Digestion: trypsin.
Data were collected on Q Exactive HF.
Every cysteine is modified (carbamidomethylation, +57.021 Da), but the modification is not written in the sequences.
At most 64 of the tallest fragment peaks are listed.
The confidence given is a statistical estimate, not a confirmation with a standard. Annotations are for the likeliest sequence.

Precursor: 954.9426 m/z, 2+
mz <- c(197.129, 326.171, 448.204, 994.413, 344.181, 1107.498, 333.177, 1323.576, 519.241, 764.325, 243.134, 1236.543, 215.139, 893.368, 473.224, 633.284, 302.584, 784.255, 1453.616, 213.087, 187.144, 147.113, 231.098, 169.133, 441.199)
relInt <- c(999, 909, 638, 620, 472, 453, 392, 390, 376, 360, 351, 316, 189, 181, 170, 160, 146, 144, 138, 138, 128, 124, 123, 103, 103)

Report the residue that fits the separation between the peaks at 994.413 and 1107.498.
The spacing of 113.085 matches leucine or isoleucine (L/I), whose residue mass is 113.084.

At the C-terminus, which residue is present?
The residue is lysine (K).

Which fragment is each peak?
y1+ 147.113
y3+ 333.177
y4+ 448.204
y5+ 519.241
y6+ 633.284
y7+ 764.325
y8+ 893.368
y9+ 994.413
y10+ 1107.498
y11+ 1236.543
y12+ 1323.576
b2+ 215.139
b3+ 344.181
b2-H2O+ 197.129
b3-H2O+ 326.171
a2+ 187.144
int(TE-H2O) 213.087
int(TE) 231.098
int(EI) 243.134
int(TEIE) 473.224

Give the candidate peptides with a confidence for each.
{"LTEIESELTEMNAN[Deamidated]GEK": 0.98}

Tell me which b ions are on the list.
b2 and b3.

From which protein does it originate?
V-type proton ATPase subunit a (KK1_021880, A0A151TMK3), residues 108 to 124.